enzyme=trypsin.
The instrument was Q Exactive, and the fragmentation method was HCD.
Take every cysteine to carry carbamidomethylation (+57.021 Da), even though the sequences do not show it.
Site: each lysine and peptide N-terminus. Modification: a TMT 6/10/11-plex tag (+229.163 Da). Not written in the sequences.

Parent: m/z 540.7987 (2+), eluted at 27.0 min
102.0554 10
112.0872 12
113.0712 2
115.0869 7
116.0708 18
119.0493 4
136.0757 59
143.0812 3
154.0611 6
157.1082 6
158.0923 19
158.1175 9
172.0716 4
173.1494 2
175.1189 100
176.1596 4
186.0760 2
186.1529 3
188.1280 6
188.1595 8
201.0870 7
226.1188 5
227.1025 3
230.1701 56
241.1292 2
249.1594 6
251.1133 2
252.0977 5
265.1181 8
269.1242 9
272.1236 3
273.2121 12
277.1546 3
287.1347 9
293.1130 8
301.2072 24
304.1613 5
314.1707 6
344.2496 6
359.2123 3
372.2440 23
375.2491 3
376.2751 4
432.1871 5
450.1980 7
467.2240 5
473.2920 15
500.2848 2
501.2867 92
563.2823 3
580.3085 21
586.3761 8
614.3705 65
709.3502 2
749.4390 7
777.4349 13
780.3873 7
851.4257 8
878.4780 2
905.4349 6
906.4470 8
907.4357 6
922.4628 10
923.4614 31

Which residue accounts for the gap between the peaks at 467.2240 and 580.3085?
The spacing of 113.0845 matches leucine or isoleucine (L/I), whose residue mass is 113.0841.

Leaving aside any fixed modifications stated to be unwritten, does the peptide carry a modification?
Modifications to report: none.

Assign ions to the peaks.
175.12 → y1 +R
304.16 → y2 +E
467.22 → y3 +Y
580.31 → y4 +L
709.35 → y5 +E
780.39 → y6 +A
301.21 → b1 +A
372.24 → b2 +A
501.29 → b3 +E
614.37 → b4 +L
777.43 → b5 +Y
157.11 → y1-18
158.09 → y1-17
287.13 → y2-17
450.20 → y3-17
563.28 → y4-17
273.21 → a1
344.25 → a2
473.29 → a3
586.38 → a4
749.44 → a5
201.09 → internal AE
249.16 → internal LY-28
265.12 → internal YE-28
277.15 → internal LY
293.11 → internal YE
314.17 → internal AEL
102.06 → imm E
112.09 → imm R-17
136.08 → imm Y
230.17 → tag ion

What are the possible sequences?
1) AAELYER, probability 99%

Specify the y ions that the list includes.
y1, y2, y3, y4, y5 and y6.